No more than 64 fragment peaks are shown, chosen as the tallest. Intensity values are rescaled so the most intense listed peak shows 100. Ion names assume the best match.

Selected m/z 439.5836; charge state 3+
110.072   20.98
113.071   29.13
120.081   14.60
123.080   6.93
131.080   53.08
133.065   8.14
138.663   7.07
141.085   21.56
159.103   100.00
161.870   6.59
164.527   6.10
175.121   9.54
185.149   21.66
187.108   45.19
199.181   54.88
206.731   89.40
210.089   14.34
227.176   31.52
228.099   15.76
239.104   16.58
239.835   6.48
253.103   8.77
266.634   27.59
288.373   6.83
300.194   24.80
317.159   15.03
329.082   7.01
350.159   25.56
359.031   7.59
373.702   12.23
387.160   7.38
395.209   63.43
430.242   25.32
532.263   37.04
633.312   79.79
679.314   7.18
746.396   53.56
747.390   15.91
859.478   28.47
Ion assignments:
H immonium: 110.07
a2+: 131.08
y1+: 175.12
internal-SV: 187.11
internal-LL-CO: 199.18
internal-LL: 227.18
b3-H2O+: 228.10
y4++: 266.63
internal-SVL: 300.19
y5++: 317.16
y6++: 373.70
y3+: 395.21
y7++: 430.24
y4+: 532.26
y5+: 633.31
y6+: 746.40
y7+: 859.48
Call: GTSVLLITHYGR
Reliability: 99%
Competing matches: none in contention
Elemental formula: C59H97N17O17
Calculated mass: 1315.7248 Da
Cleavages seen: 6 of 11
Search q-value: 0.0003
Protein match: Fe-S cluster assembly ATPase SufC (sufC, A0A5C0XRP1)
Location: 189-200
Measured neutral mass: 1315.729 Da
Residues whose order the peaks leave open: G1-L5, Y10-G11

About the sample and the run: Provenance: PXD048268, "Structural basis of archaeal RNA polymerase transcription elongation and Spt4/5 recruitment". Source species: Pyrococcus furiosus. Proteolysis: trypsin. Instrument for these spectra: Q Exactive HF.